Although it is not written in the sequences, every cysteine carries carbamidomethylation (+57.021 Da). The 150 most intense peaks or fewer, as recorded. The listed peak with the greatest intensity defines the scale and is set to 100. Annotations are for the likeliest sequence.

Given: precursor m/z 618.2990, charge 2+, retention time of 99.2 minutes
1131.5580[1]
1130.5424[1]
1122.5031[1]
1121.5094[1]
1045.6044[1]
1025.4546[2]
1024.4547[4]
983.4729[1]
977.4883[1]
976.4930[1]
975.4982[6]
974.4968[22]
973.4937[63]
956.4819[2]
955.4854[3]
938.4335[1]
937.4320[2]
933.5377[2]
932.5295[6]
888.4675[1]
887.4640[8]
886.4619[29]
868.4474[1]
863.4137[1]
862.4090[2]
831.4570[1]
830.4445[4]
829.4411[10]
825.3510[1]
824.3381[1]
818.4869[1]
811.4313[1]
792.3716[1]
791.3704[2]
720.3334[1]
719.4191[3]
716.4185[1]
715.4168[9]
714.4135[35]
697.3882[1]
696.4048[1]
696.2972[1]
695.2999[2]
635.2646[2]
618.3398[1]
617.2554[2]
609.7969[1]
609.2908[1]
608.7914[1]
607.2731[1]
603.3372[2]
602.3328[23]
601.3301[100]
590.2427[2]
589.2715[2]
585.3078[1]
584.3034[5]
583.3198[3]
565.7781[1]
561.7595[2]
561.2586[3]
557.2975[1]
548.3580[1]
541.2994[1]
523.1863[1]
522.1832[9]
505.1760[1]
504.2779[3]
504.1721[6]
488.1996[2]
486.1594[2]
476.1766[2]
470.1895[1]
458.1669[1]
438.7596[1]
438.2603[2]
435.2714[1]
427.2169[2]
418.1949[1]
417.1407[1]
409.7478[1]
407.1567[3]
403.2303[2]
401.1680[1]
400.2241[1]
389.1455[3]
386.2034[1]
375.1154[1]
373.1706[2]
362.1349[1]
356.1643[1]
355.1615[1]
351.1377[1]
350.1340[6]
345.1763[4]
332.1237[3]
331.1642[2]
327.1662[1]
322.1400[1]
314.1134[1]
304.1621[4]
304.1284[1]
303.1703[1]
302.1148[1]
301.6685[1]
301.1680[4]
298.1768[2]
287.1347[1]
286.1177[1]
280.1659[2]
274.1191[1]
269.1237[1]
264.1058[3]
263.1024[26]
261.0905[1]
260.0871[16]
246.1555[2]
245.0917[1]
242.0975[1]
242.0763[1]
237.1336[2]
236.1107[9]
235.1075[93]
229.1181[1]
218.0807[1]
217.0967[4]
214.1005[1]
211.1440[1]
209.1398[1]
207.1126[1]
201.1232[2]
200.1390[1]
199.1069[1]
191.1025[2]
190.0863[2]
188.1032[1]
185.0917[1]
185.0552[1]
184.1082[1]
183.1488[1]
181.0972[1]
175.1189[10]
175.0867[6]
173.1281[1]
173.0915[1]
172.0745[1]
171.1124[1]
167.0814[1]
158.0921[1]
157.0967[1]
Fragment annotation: 175.1189: y1 +R, 304.1621: y2 +E, 403.2303: y3 +V, 504.2779: y4 +T, 601.3301: y5 +P, 301.1680: y5++, 714.4135: y6 +I, 829.4411: y7 +D, 886.4619: y8 +G, 973.4937: y9 +S, 263.1024: b2 +DF, 350.1340: b3 +S, 407.1567: b4 +G, 522.1832: b5 +D, 635.2646: b6 +I, 158.0921: y1-NH3, 287.1347: y2-NH3, 386.2034: y3-NH3, 583.3198: y5-H2O, 584.3034: y5-NH3, 696.4048: y6-H2O, 697.3882: y6-NH3, 811.4313: y7-H2O, 868.4474: y8-H2O, 955.4854: y9-H2O, 245.0917: b2-H2O, 332.1237: b3-H2O, 389.1455: b4-H2O, 504.1721: b5-H2O, 235.1075: a2, 322.1400: a3, 607.2731: a6, 609.2908: parent-H2O++, 171.1124: int(PT-CO), 173.1281: int(TV-CO), 181.0972: int(PT-H2O), 183.1488: int(IP-CO), 199.1069: int(PT), 201.1232: int(TV), 211.1440: int(IP), 229.1181: int(DI), 242.0763: int(SGD-H2O), 260.0871: int(SGD), 280.1659: int(PTV-H2O), 298.1768: int(PTV), 373.1706: int(SGDI), 427.2169: int(DIPT), 236.1107: a2 isotope, 261.0905: int(SGD) isotope, 264.1058: b2 isotope, 301.6685: y5++ isotope, 351.1377: b3 isotope, 505.1760: b5-H2O isotope, 523.1863: b5 isotope, 585.3078: y5-NH3 isotope, 602.3328: y5 isotope, 603.3372: y5 2nd isotope, 609.7969: parent-H2O++ isotope, 715.4168: y6 isotope, 716.4185: y6 2nd isotope, 830.4445: y7 isotope, 887.4640: y8 isotope, 888.4675: y8 2nd isotope, 956.4819: y9-H2O isotope, 974.4968: y9 isotope, 975.4982: y9 2nd isotope, 976.4930: y9 3rd isotope
Candidate: DFSGDIPTVER, probability 0.99
Modifications: none
Calculated monoisotopic mass: 1234.5830 Da
Precursor mass error: +0.4 ppm
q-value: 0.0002
Source protein: Large ribosomal subunit protein uL30 (rpmD, O67562)
Residues: 61-71
Observed mass: 1234.583 Da
Order not fixed by the main ion series: D1-F2

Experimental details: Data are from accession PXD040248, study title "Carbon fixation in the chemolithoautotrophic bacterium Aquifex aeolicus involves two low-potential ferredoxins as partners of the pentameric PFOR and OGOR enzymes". The sample was obtained from Aquifex aeolicus. Peptides were generated by digestion with trypsin. Spectra were recorded on Q Exactive using HCD fragmentation.